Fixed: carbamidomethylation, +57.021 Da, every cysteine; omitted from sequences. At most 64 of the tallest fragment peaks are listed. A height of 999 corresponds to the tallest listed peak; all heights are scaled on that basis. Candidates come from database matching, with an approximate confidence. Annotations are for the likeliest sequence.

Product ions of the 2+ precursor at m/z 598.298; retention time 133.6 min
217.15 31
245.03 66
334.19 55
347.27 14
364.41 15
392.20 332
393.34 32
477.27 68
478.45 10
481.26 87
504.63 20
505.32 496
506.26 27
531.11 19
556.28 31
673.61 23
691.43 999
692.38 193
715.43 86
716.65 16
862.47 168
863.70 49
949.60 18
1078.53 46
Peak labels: [(217.15, "a2"), (245.03, "b2"), (334.19, "y3"), (392.20, "b3"), (393.34, "b3 13C"), (477.27, "a4"), (481.26, "y4"), (505.32, "b4"), (506.26, "b4 13C"), (691.43, "y6"), (692.38, "y6 13C"), (715.43, "b6"), (862.47, "b7"), (949.60, "b8"), (1078.53, "b9")]
Candidate peptides:
1) DEFIPIFSEV, 99%
Modifications: none; Chemical formula: C57H82N10O18; Intensity explained: 93%; Bonds covered: 7 of 9; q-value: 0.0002; Measured neutral mass: 1194.581 Da; Stretches of unproven order: D1-E2, P5-I6

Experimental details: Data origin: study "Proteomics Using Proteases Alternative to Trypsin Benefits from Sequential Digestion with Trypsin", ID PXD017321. The origin of the sample is Schizosaccharomyces pombe OY26. Sample details: strain: oy26; material: whole cell lysate; extract: in-gel digest with AspN. Digestion protease: Asp-N. Acquired on LTQ Orbitrap Elite with CID. Fragments were measured at unit resolution, so match them within 0.5 m/z.